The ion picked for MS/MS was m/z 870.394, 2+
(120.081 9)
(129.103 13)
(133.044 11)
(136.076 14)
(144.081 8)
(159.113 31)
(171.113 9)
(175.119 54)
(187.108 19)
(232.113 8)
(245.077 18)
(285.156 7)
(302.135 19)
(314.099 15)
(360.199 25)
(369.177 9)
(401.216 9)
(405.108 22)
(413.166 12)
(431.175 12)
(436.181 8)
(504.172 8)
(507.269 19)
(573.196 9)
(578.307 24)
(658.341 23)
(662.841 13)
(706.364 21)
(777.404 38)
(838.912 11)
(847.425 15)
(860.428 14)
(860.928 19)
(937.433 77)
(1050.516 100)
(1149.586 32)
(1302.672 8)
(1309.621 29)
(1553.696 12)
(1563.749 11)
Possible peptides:
1. SVDEC[+57.0215]VLC[+57.0215]AQAFGQR (confidence 0.99)
Mods: carbamidomethylation on C5 and carbamidomethylation on C8
Calculated mass: 1738.7767 Da
Bond coverage: 12 of 14
Protein match: Formimidoyltransferase-cyclodeaminase (FTCD, O95954)
Position in protein: 100-114
Order not shown by the fragments: S1-V2, G13-Q14
Matched peaks:
(120.081 9) [imm F]
(129.103 13) [?]
(133.044 11) [imm C(cam)]
(136.076 14) [?]
(144.081 8) [?]
(159.113 31) [a2]
(171.113 9) [?]
(175.119 54) [y1]
(187.108 19) [b2]
(232.113 8) [?]
(245.077 18) [int DE]
(285.156 7) [?]
(302.135 19) [b3]
(314.099 15) [?]
(360.199 25) [y3]
(369.177 9) [?]
(401.216 9) [?]
(405.108 22) [int DEC[+57.0215]]
(413.166 12) [b4-H2O]
(431.175 12) [b4]
(436.181 8) [?]
(504.172 8) [?]
(507.269 19) [y4]
(573.196 9) [b5-H2O]
(578.307 24) [y5]
(658.341 23) [?]
(662.841 13) [?]
(706.364 21) [y6]
(777.404 38) [y7]
(838.912 11) [?]
(847.425 15) [?]
(860.428 14) [?]
(860.928 19) [?]
(937.433 77) [y8]
(1050.516 100) [y9]
(1149.586 32) [y10]
(1302.672 8) [?]
(1309.621 29) [y11]
(1553.696 12) [y13]
(1563.749 11) [?]

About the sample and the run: The origin of the sample is Homo sapiens. Conditions of this sample: material: liver tissue; method: LC-MS/MS, Q Exactive HF. Fragmentation by HCD.